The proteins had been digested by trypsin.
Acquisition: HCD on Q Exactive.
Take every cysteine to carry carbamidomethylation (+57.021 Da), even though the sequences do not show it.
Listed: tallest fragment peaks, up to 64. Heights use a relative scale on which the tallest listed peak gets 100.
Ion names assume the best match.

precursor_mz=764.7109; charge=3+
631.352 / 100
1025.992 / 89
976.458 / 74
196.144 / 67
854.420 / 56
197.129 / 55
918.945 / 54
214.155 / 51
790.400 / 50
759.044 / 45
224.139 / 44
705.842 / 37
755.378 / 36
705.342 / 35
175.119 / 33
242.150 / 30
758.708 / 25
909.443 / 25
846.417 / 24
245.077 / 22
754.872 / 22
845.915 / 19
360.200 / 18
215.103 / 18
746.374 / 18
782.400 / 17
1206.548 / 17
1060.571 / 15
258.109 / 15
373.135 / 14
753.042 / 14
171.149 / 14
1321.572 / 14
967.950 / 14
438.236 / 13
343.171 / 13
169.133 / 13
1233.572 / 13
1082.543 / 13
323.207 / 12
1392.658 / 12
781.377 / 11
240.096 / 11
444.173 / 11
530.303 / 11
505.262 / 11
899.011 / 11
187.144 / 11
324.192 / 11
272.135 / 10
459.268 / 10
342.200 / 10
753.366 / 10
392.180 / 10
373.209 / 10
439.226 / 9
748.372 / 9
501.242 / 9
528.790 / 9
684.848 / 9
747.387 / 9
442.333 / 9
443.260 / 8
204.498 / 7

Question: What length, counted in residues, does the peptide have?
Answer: Residue count: 20.

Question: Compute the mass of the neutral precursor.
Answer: It is 2291.111 Da, since (m/z − 1.00728) × 3 gives that value.

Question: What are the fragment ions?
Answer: y1 at 175.119, a2 at 214.155, VD internal at 215.103, b2-H2O at 224.139, EQ-H2O internal at 240.096, b2 at 242.150, DE internal at 245.077, EQ internal at 258.109, y2-NH3 at 272.135, b3-H2O at 323.207, b3-NH3 at 324.192, y3-NH3 at 343.171, y3 at 360.200, DEQ internal at 373.135, b4-H2O at 438.236, DEQA internal at 444.173, y4 at 459.268, SRQE internal at 501.242, y5 at 530.303, y6 at 631.352, y12++ at 705.342, y12++ 13C at 705.842, y7 at 746.374, y13++ at 754.872, y13++ 13C at 755.378, p-H2O+++ at 758.708, p-H2O+++ 13C at 759.044, y14++ at 790.400, y15-NH3++ at 845.915, y15-NH3++ 13C at 846.417, y15++ at 854.420, y8 at 909.443, y16++ at 918.945, y17-NH3++ at 967.950, y17++ at 976.458, y18++ at 1025.992, y19++ at 1082.543, y12-NH3 at 1392.658

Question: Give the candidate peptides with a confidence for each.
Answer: QLVDEQAVSRQEYDTAVANR
Certainty: 99%

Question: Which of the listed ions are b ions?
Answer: b2.

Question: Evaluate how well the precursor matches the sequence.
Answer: Computed m/z 764.7120, giving -1.5 ppm error.

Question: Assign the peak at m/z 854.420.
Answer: m/z 854.420 is identified as y15++, representing the last 15 residues (QAVSRQEYDTAVANR), charge 2+.

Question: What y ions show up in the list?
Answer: y1, y3, y4, y5, y6, y7, y8, y12, y13, y14, y15, y16, y17, y18 and y19.